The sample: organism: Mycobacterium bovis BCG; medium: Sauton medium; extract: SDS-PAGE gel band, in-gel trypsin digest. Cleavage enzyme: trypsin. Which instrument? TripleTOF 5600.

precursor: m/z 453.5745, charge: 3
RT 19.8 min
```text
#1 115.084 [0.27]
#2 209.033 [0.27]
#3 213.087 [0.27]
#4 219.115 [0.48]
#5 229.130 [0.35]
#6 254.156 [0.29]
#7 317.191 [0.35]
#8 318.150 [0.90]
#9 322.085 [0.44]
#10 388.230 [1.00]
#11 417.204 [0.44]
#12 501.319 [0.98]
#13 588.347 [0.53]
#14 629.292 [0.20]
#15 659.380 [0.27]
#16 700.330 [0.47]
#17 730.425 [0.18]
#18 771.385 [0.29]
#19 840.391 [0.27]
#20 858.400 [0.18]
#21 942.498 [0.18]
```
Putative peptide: M[+15.9949]VAVPDAASIAAAR
Posterior probability: 99%
Mods: oxidation on M1
Formula: C57H99N17O19S
Calculated monoisotopic mass: 1357.7024 Da
Mass error: -0.5 ppm
Share of listed intensity explained: 80%
Backbone bonds with an ion: 8 of 13
Precursor neutral mass: 1357.702 Da
Matched peaks: 213.087: int. PD; 219.115: a2; 229.130: y2-NH3; 317.191: y3; 318.150: b3; 388.230: y4; 501.319: y5; 588.347: y6; 629.292: b6; 659.380: y7; 700.330: b7; 730.425: y8; 771.385: b8; 840.391: b9-H2O; 858.400: b9; 942.498: y10